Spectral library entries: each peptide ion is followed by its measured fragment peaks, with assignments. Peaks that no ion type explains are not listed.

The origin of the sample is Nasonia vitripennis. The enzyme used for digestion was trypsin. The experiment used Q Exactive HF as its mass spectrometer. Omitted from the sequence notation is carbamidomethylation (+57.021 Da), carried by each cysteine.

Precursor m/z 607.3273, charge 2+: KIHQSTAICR
84.081 27 immonium K-NH3
110.072 29 immonium H
175.119 8 y1
251.150 7 int. IH
266.125 11 int. HQ
379.247 11 b3
486.737 100 y8(2+)
543.279 9 y9(2+)
707.351 40 y6
835.407 45 y7
972.467 31 y8
Match confidence: confident, 99%